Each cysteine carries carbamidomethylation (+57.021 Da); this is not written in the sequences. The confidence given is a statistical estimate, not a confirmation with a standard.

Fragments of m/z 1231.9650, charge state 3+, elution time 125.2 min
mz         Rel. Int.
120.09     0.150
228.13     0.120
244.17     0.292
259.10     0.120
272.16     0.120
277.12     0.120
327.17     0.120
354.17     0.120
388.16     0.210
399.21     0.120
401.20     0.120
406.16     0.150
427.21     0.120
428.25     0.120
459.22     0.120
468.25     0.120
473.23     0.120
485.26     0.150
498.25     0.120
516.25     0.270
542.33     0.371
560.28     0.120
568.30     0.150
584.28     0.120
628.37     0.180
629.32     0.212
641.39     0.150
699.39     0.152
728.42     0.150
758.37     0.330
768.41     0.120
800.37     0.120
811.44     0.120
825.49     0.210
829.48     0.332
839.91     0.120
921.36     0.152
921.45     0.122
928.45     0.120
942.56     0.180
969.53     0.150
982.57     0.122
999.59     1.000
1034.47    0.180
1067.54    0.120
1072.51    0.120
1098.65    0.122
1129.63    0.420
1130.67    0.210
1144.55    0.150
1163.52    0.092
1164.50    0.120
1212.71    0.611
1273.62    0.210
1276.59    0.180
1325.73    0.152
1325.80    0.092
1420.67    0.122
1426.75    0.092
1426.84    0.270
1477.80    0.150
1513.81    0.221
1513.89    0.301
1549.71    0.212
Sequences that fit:
1. SNEGKIEGLTDEFEELEFLSTINVGLTSVANLPK, 0.99
PTMs: none
Formula: C163H261N39O58
Error: +1.6 ppm
Bond coverage: 20 of 33
Residues the ladder does not order: S1-K5, G8-D11, E15-F18, A30-L32, P33-K34
Fragment matches:
mz,ion
244.17,y_2+
542.33,y_5+
641.39,y_6+
728.42,y_7+
829.48,y_8+
942.56,y_9+
999.59,y_10+
1098.65,y_11+
1212.71,y_12+
1325.80,y_13+
1426.84,y_14+
1513.89,y_15+
516.25,b_5+
629.32,b_6+
758.37,b_7+
1144.55,b_11+
1273.62,b_12+
1420.67,b_13+
1549.71,b_14+
1034.47,b_18++
982.57,y_10-NH3+
272.16,int(GLT)
277.12,int(EF)

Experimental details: Biological source: Cyprinus carpio. Mucus solubilized in urea/thiourea/CHAPS lysis buffer, sonicated; 1D SDS-PAGE, silver staining, in-gel trypsin digestion; nano-LC on a 25 cm PepMap C18 column, TripleTOF 5600+ with IDA library runs and SWATH quantification. Conditions of this sample: material: skin mucus; treatment: non-exposed control; group: non-exposed control. Proteolytic enzyme: trypsin. Instrument used: TripleTOF 5600.